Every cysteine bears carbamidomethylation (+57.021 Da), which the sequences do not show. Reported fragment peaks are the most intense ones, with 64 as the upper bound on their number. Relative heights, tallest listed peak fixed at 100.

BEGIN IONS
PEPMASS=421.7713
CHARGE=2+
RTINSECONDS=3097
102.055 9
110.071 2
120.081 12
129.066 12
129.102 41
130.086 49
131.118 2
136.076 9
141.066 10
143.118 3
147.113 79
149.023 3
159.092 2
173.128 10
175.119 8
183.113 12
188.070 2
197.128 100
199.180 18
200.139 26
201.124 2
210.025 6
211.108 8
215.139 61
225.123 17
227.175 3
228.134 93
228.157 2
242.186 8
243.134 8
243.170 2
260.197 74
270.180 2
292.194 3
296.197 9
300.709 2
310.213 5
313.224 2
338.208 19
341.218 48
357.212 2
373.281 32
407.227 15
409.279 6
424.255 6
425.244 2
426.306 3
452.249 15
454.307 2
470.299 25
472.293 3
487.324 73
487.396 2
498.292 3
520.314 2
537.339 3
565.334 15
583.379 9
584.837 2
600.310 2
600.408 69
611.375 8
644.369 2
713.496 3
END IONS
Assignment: ELLNIIK
Probability: 0.99
Modified residues: none
Chemical formula: C39H71N9O11
Intensity explained: 74%
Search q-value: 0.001
Residues the ladder does not order: none
Ions assigned: {"228.134": "int LN", "147.113": "y1", "260.197": "y2", "487.324": "y4", "600.408": "y5", "215.139": "a2", "130.086": "y1-NH3", "341.218": "int LLN", "129.102": "y1-H2O", "373.281": "y3", "200.139": "int LN-CO", "470.299": "y4-NH3", "338.208": "b3-H2O", "199.180": "int LL-CO", "225.123": "b2-H2O", "565.334": "b5-H2O", "452.249": "b4-H2O", "102.055": "a1", "583.379": "y5-NH3", "243.134": "b2", "242.186": "y2-H2O", "292.194": "y5-NH3++", "713.496": "y6", "227.175": "int LL", "300.709": "y5++", "243.170": "y2-NH3"}

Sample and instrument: The material is from Felis catus. Sample conditions: strain: domestic short hair; material: kidney; health: AA amyloidosis with renal failure; setting: animal shelter. Proteolysis was carried out with trypsin. Recorded with HCD fragmentation (instrument: Q Exactive).